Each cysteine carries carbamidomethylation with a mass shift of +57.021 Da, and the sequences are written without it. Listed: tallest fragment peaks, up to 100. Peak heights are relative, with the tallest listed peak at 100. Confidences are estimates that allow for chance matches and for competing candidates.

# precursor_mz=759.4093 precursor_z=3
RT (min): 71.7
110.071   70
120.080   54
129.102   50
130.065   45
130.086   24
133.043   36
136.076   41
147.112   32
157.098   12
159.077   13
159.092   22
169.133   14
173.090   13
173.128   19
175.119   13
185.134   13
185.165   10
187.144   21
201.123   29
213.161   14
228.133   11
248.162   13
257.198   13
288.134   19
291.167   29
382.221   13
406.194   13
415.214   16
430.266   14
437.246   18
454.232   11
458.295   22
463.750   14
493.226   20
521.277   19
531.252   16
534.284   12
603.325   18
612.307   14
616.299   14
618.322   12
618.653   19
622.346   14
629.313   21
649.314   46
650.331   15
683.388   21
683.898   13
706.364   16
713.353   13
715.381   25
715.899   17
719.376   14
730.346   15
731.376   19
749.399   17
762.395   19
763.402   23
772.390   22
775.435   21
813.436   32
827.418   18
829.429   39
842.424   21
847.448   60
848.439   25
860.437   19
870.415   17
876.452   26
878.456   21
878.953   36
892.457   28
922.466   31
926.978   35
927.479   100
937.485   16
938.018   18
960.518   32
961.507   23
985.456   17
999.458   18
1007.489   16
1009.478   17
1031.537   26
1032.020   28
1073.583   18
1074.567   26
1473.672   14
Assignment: GAPRPPPSSPPLSIM(+15.99)GLM(+15.99)PLTK
Reliability: probable
Lower-ranked matches: none
Modified residues: oxidation on M15 and oxidation on M18
Share of listed intensity explained: 27%
Backbone bonds with an ion: 9 of 21
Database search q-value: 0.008
Neutral mass: 2275.206 Da
Fragment assignments: y1-H2O (129.102) | y1-NH3 (130.086) | y1 (147.112) | y2 (248.162) | b4 (382.221) | b9-H2O²⁺ (415.214) | y4 (458.295) | b10-H2O²⁺ (463.750) | b11²⁺ (521.277) | y13-CH4SO²⁺ (683.388) | y13²⁺ (715.381) | y7 (775.435) | b9-H2O (829.429) | y16-NH3²⁺ (842.424) | b9 (847.448) | y8 (922.466) | b10-NH3 (927.479) | y20²⁺ (1074.567)

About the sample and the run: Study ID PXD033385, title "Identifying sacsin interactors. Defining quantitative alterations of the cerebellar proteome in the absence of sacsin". The study's record names Homo sapiens and Mus musculus. The sample: strain: C57BL/6; material: cerebellum; genotype: wild type; extract: whole tissue lysate (8 M urea); method: Orbitrap Exploris 480. Proteolytic enzyme: trypsin. Fragmentation type: HCD.